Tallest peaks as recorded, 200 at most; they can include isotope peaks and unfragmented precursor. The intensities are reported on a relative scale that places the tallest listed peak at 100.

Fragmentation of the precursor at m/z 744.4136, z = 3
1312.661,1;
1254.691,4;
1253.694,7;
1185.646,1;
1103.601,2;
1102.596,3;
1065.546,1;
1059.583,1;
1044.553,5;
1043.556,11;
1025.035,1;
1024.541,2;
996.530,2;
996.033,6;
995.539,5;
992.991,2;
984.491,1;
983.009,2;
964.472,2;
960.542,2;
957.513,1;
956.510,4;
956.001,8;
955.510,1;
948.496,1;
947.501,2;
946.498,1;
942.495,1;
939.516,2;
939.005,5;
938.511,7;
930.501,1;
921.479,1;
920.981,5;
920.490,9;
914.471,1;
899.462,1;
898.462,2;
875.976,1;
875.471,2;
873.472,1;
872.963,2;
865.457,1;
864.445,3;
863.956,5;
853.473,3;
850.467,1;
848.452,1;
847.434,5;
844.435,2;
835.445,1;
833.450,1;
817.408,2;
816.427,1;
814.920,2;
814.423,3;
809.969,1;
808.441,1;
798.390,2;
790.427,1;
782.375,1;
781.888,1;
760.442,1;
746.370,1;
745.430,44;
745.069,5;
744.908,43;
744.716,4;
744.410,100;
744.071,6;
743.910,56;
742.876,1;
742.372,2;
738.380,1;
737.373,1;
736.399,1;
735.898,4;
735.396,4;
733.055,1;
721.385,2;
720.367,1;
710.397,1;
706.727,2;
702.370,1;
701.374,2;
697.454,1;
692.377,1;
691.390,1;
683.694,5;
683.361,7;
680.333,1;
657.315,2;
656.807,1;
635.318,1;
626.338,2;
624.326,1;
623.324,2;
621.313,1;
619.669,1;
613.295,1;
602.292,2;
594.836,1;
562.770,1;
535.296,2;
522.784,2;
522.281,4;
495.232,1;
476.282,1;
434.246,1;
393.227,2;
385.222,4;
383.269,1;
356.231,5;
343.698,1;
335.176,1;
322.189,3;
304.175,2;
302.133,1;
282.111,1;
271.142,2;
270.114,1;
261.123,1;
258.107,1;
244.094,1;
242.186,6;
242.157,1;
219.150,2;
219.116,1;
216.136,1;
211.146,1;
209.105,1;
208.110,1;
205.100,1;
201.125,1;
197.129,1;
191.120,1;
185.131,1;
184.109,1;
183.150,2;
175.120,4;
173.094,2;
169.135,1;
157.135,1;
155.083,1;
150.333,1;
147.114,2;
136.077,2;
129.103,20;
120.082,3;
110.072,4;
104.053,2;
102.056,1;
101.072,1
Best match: LKNPYFSKPIPVGWQTEVK, secure, 99%
Calculated mass: 2230.2150 Da
Backbone bonds with an ion: 12 of 18
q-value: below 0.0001
From protein: Stage IV sporulation protein B (DEACI_2526, A0A8S0XC70)
Position in protein: 294-312
Organism: Acididesulfobacillus acetoxydans
Interpreted peaks: 101.072: imm. Q; 102.056: imm. E; 120.082: imm. F; 129.103: y1-H2O; 136.077: imm. Y; 147.114: y1; 242.186: b2; 356.231: b3; 476.282: y4; 522.281: y9^2+; 522.784: y9^2+ M+1; 594.836: b10^2+; 623.324: internal-PYFSK; 624.326: internal-PYFSK M+1; 691.390: y12^2+; 790.427: y6; 808.441: y14^2+; 847.434: y7; 920.490: b16-NH3^2+; 938.511: y16^2+; 939.005: y16^2+ M+1; 946.498: y8; 960.542: b8-H2O; 995.539: y17^2+; 996.033: y17^2+ M+1; 996.530: y17^2+ M+2; 1043.556: y9; 1044.553: y9 M+1; 1059.583: y18^2+; 1253.694: y11; 1254.691: y11 M+1

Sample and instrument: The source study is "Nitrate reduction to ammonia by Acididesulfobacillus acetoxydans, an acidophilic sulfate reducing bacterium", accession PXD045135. The sample was obtained from Acididesulfobacillus acetoxydans. Enzyme used for proteolysis: trypsin. Acquired on Orbitrap Exploris 480 with HCD.